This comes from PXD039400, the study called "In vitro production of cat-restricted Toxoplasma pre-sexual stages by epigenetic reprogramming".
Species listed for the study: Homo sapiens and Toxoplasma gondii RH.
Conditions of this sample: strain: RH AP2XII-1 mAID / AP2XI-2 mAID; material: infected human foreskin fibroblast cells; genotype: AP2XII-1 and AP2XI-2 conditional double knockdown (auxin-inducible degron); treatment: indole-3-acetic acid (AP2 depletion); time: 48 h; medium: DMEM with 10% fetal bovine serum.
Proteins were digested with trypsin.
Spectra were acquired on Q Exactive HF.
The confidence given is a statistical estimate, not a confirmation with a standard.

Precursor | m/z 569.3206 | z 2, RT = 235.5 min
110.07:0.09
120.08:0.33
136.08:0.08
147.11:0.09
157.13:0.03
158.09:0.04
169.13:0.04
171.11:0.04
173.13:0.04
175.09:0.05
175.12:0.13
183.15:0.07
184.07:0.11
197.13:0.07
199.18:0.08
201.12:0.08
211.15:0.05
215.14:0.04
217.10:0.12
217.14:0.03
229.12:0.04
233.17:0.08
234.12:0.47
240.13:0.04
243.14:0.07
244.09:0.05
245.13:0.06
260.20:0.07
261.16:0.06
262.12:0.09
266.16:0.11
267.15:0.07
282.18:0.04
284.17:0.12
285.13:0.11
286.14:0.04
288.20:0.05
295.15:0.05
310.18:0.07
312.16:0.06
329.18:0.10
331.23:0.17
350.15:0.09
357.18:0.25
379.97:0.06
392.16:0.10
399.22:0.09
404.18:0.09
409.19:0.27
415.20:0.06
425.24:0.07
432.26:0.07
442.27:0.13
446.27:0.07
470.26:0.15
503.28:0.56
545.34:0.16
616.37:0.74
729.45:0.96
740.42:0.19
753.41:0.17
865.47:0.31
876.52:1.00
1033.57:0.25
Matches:
1. NFFLLGDALK: 99%
PTMs: none | Formula: C55H84N12O14 | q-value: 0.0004 | Precursor neutral mass: 1136.627 Da
Marked peaks: 147.11 = y(1); 260.20 = y(2); 331.23 = y(3); 446.27 = y(4); 503.28 = y(5); 616.37 = y(6); 729.45 = y(7); 876.52 = y(8); 262.12 = b(2); 409.19 = b(3); 243.14 = y(5)-H2O²⁺; 392.16 = b(3)-NH3; 234.12 = a(2); 171.11 = int(LG); 233.17 = int(FL-CO); 244.09 = int(GDA); 261.16 = int(FL); 267.15 = int(FF-CO); 295.15 = int(FF); 357.18 = int(LGDA); 399.22 = int(LLGD); 120.08 = imm F